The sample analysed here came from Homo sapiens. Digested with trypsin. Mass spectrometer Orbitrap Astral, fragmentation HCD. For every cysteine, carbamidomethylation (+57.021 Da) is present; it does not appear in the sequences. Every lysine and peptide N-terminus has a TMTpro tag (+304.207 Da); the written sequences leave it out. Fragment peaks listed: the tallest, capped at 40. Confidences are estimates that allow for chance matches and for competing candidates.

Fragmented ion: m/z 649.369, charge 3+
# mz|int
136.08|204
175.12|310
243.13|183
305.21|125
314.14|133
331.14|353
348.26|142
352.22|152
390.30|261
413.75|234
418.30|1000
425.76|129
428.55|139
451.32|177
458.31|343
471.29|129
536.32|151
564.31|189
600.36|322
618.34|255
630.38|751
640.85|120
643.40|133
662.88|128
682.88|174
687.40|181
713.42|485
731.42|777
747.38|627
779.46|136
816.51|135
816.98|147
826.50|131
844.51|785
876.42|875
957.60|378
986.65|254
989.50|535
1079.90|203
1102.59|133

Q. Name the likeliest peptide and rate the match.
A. LPDTLLLEECGLLR
Reliability: very strong, 99%
Runners-up: -

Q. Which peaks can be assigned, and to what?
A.
ion	m/z
y1	175.12
LE internal	243.13
intact tag	305.21
CGL internal	331.14
a1	390.30
b1	418.30
y4	458.31
y5	618.34
b3	630.38
b4-H2O	713.42
b4	731.42
y6	747.38
a5	816.51
b5-H2O	826.50
b5	844.51
y7	876.42
b6	957.60
y8	989.50
y9	1102.59

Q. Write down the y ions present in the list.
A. y1, y4, y5, y6, y7, y8 and y9.

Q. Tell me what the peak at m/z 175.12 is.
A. It is y1 at m/z 175.12: the last residue (R), charge 1+.

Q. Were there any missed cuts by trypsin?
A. Missed sites: 0.

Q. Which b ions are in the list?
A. b1, b3, b4, b5 and b6.